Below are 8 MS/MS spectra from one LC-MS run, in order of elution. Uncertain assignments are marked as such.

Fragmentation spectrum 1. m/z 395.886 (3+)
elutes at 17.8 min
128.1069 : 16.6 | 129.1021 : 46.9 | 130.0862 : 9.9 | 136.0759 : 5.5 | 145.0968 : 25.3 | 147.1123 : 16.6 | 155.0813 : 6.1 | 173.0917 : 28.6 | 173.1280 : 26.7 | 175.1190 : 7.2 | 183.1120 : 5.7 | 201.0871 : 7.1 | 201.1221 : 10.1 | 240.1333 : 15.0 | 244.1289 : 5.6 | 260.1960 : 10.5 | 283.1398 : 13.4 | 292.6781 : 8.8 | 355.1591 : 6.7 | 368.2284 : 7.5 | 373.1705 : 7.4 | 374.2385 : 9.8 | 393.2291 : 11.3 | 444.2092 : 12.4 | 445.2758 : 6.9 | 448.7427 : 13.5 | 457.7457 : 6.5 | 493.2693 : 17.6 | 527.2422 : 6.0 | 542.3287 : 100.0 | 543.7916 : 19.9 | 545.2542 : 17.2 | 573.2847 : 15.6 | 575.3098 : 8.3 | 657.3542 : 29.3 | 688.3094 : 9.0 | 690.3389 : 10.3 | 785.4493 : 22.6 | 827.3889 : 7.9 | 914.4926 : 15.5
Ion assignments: y1 (175.1190); y8++ (493.2693); y9++ (543.7916); b2 (201.1221); b7 (785.4493); b7++ (393.2291); b8 (914.4926); b8++ (457.7457); b2-H2O (183.1120); b8-H2O++ (448.7427); a2 (173.1280)
Proposed peptide: VTVDLKEEPR
P(correct): 45%
Not ruled out: n/a

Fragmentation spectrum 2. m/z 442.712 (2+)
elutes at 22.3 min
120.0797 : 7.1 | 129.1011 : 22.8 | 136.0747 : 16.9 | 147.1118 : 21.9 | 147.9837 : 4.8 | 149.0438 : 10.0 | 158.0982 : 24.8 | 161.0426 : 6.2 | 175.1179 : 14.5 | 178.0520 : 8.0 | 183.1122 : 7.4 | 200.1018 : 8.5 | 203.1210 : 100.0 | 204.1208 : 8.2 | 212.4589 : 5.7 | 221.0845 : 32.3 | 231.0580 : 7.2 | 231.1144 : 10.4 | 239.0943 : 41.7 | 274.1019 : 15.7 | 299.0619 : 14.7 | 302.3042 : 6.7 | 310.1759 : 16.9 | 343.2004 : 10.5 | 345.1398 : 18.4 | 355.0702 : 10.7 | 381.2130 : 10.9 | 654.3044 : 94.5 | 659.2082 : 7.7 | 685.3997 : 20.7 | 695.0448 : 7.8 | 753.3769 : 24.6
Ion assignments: y1 (147.1118); y2 (310.1759); y3 (381.2130); y6 (654.3044); y7 (753.3769); b2 (231.1144); y1-H2O (129.1011); a2 (203.1210); int SAD (274.1019); int SADA (345.1398); immonium Y (136.0747)
Proposed peptide: MVSADAYK
P(correct): 85%
Not ruled out: n/a
Mods: none
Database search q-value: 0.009
Organism: Homo sapiens

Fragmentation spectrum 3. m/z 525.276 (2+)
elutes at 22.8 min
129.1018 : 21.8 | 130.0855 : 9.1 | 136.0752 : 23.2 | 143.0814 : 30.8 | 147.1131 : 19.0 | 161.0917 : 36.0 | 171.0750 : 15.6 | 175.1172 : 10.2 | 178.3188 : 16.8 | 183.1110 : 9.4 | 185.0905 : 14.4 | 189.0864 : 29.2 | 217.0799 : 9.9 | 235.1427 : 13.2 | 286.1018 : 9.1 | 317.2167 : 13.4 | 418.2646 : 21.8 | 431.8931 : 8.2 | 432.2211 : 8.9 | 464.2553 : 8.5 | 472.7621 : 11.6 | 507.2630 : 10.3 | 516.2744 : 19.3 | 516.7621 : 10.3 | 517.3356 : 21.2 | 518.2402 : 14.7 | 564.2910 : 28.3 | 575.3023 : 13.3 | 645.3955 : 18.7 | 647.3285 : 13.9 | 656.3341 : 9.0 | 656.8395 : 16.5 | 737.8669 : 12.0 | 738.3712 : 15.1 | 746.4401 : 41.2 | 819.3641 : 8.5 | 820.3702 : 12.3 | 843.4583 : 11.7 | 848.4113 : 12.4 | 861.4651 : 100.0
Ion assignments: y1 (147.1131); y4 (517.3356); y5 (645.3955); y6 (746.4401); y7 (861.4651); b2 (189.0864); y1-H2O (129.1018); y1-NH3 (130.0855); y7-H2O (843.4583); b2-H2O (171.0750); b3-H2O (286.1018); a2 (161.0917); parent-H2O++ (516.2744); parent-NH3++ (516.7621); int DT (217.0799)
Proposed peptide: TSDTQIKEK
P(correct): 90%
Not ruled out: n/a
Mods: none
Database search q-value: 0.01
Organism: Homo sapiens

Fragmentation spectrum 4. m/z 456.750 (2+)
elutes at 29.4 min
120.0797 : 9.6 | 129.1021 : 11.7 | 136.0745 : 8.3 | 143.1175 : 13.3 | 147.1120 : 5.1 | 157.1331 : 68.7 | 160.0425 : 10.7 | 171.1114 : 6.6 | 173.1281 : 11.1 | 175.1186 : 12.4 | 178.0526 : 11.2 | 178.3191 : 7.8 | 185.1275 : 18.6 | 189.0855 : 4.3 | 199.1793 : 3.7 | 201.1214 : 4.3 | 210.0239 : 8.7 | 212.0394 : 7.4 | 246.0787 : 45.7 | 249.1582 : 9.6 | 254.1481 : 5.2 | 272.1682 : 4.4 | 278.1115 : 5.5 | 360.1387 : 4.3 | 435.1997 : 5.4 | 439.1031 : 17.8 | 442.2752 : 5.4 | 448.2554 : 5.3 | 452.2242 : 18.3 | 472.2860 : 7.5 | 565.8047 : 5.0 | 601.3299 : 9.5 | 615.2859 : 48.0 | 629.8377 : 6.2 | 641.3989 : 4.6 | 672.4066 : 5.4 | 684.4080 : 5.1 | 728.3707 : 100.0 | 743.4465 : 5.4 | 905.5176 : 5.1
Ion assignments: y1 (175.1186); y3 (452.2242); y4 (615.2859); y5 (728.3707); b2 (185.1275); y3-NH3 (435.1997); a2 (157.1331); int YN (278.1115); immonium Y (136.0745)
Proposed peptide: AILYNYR
P(correct): 70%
Not ruled out: n/a

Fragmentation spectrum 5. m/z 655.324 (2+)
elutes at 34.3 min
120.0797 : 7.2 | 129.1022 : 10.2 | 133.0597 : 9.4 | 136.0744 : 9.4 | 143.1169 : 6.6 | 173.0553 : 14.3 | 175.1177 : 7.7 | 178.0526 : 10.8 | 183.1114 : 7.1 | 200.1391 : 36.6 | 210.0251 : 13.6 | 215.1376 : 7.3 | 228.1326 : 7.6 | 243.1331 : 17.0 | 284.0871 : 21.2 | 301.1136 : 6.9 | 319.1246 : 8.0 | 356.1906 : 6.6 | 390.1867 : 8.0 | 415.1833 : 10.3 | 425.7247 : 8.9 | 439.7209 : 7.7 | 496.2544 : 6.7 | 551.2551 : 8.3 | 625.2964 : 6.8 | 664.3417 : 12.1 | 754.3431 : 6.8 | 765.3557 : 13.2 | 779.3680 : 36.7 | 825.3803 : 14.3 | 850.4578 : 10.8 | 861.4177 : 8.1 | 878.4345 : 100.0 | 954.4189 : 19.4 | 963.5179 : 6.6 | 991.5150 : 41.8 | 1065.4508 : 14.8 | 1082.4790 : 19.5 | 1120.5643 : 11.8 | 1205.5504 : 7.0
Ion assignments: none made
Proposed peptide: unassigned

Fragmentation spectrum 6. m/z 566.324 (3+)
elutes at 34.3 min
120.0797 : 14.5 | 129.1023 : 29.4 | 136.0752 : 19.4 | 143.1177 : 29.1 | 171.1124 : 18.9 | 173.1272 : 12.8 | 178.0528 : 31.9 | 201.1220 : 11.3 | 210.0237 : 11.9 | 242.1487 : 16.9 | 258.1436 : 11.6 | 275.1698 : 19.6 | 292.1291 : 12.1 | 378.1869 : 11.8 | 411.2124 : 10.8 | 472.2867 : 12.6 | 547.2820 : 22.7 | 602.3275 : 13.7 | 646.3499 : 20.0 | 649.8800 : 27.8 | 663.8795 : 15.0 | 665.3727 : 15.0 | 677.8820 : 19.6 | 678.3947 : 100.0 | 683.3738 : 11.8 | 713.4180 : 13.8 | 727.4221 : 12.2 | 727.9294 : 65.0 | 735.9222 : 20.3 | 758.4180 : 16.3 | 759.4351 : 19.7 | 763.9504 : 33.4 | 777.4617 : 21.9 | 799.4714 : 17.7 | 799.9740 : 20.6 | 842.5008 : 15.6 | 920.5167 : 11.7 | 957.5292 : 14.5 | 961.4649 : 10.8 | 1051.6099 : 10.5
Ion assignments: none made
Proposed peptide: none found

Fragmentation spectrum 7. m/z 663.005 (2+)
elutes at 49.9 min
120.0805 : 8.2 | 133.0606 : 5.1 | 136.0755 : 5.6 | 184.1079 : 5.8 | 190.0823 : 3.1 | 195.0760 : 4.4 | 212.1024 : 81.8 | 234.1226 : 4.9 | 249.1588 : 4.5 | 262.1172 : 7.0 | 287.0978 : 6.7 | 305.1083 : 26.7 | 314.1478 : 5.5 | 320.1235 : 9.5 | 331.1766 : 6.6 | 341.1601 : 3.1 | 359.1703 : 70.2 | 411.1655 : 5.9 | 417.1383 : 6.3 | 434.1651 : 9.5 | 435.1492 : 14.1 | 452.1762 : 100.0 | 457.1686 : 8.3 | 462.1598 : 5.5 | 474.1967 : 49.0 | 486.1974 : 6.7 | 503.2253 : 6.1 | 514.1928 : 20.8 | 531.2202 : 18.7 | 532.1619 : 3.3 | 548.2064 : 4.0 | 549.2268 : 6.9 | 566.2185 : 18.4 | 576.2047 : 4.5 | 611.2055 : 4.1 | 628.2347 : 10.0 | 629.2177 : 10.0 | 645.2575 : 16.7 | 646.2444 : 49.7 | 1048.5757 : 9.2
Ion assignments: none made
Proposed peptide: no reliable match

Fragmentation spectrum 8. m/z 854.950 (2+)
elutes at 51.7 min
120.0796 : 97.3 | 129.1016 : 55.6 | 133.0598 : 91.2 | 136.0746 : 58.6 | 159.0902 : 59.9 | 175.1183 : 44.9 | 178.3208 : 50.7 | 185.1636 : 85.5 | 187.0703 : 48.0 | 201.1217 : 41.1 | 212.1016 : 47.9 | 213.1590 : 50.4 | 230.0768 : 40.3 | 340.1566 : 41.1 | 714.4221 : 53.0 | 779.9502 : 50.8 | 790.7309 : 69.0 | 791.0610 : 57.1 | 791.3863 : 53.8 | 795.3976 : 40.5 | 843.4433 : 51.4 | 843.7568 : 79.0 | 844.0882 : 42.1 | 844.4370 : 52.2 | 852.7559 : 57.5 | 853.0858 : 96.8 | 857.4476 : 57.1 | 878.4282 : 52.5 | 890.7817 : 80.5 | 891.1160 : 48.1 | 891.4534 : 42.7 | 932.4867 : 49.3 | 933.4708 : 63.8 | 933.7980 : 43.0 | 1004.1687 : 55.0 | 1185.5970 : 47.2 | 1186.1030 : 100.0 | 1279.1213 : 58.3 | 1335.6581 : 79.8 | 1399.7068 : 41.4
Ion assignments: none made
Proposed peptide: no confident match

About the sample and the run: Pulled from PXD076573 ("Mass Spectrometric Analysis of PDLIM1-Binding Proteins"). Sample origin: Homo sapiens. Conditions of this sample: strain: HTR8/SVneo; material: cell lysate; extract: immunoprecipitation (protein A/G beads), SDS-PAGE. The protein sample was treated with trypsin for digestion. For these measurements the instrument was LTQ Orbitrap Elite and fragmentation was done by HCD.